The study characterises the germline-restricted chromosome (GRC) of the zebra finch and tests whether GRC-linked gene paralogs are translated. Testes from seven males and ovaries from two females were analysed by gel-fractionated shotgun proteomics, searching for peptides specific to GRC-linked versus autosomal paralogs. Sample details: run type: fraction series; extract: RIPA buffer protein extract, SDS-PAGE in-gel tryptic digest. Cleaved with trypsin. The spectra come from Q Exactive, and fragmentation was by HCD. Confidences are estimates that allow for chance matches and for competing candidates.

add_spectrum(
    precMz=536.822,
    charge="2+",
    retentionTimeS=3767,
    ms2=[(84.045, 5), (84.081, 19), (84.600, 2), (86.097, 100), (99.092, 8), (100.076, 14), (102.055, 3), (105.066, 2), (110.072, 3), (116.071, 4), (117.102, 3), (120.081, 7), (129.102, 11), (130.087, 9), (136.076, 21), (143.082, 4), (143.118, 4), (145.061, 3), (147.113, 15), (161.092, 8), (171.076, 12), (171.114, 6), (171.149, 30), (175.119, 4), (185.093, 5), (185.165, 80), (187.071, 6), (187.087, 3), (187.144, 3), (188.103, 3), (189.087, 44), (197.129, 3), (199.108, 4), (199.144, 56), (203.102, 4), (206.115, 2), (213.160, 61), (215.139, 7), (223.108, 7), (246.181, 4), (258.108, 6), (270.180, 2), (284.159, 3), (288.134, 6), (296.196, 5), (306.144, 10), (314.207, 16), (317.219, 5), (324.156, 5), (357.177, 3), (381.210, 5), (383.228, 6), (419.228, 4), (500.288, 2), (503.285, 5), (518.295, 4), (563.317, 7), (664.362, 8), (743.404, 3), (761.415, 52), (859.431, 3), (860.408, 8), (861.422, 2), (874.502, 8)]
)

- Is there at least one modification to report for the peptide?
  No modifications to list.

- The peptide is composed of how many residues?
  A total of 10 residues.

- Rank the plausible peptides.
  VVIPTSSTIR (firm, 99%)

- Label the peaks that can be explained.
  86.097 = imm(L/I); 199.144 = b2; 761.415 = y7; 171.149 = a2; 874.502 = y8; 664.362 = y6; 563.317 = y5; 381.210 = y7 2+; 175.119 = y1; 743.404 = y7-H2O

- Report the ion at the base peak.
  That's imm(L/I) at m/z 86.097, in other words the immonium ion of leucine or isoleucine.

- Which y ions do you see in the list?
  y1, y5, y6, y7 and y8.

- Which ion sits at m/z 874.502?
  Peak at m/z 874.502, assigned y8: the last 8 residues (IPTSSTIR), charge 1+.